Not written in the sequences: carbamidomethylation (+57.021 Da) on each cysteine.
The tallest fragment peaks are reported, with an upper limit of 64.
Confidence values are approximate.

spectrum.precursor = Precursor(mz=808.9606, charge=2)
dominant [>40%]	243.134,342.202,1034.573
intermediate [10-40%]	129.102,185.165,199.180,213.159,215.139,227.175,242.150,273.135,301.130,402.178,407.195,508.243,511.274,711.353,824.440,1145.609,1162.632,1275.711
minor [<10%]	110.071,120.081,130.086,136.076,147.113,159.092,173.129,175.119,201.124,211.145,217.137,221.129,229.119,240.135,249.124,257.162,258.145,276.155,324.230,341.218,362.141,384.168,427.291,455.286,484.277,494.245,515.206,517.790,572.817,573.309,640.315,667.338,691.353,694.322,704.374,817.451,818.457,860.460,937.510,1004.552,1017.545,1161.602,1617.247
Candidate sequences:
  IEVLQPLIAEHQAR: 0.99
Mods: none; Elemental formula: C72H121N21O21; Theoretical neutral mass: 1615.9046 Da; Precursor mass error: +1.3 ppm; Bond coverage: 9 of 13; Protein's organism: Homo sapiens; Neutral mass: 1615.907 Da
Ion assignments: 175.12 (y1) | 511.27 (y4) | 640.32 (y5) | 711.35 (y6) | 824.44 (y7) | 1034.57 (y9) | 517.79 (y9^2+) | 1162.63 (y10) | 1275.71 (y11) | 243.13 (b2) | 342.20 (b3) | 455.29 (b4) | 494.25 (y4-NH3) | 694.32 (y6-NH3) | 1017.55 (y9-NH3) | 1145.61 (y10-NH3) | 572.82 (y10-H2O^2+) | 573.31 (y10-NH3^2+) | 215.14 (a2) | 427.29 (a4) | 185.17 (VL-CO internal) | 199.18 (LI-CO internal) | 201.12 (EV-CO internal) | 211.15 (PL internal) | 213.16 (VL internal) | 227.18 (LI internal) | 229.12 (EV internal) | 242.15 (LQ internal) | 324.23 (PLI internal) | 341.22 (VLQ internal) | 110.07 (immonium H)

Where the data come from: The sample analysed here came from Homo sapiens. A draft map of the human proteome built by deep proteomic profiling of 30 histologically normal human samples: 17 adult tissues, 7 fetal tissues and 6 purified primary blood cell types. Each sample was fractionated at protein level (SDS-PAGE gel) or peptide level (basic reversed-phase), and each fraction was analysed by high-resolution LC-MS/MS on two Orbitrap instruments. Sample conditions: clinical group: histologically normal; time: adult; material: B cells; extract: basic reversed-phase peptide fractionation; method: basic reversed-phase fractionation, LTQ Orbitrap Elite; fraction: 06. Tandem mass spectra were obtained by HCD.